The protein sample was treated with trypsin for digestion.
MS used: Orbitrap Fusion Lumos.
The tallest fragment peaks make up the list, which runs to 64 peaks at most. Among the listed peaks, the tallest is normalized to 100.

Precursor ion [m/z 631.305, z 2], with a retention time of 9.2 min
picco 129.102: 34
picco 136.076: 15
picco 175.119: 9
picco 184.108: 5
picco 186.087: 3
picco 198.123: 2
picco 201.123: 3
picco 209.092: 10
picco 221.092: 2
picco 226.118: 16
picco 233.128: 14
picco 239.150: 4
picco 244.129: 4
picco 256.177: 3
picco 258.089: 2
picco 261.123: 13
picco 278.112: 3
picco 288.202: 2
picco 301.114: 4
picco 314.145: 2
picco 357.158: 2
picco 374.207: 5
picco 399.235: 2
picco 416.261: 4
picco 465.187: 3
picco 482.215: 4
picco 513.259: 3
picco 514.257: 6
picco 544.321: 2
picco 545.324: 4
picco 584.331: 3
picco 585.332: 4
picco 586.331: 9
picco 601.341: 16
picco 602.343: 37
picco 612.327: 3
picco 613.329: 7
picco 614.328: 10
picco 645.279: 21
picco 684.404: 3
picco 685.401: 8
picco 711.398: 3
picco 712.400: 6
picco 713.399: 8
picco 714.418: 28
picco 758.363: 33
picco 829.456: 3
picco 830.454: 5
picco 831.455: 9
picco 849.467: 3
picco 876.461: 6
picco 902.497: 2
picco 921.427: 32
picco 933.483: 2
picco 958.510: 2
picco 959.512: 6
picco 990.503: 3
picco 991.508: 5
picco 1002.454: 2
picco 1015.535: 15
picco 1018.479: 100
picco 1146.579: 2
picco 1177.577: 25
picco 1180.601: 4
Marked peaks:
175.119 → y(1) +R
482.215 → y(3) +C(cam)F
645.279 → y(4) +Y
758.363 → y(5) +L
921.427 → y(6) +Y
1018.479 → y(7) +P
1146.579 → y(8) +K
244.129 → b(2) +DK
465.187 → y(3)-NH3
226.118 → b(2)-H2O
374.207 → internal PYL
136.076 → imm Y
Best match: DKPYLYC(cam)FR [high, 99%]
Mods: carbamidomethylation on C7; Matched intensity: 40%; Neutral mass: 1260.595 Da; Residues whose order the peaks leave open: C7-F8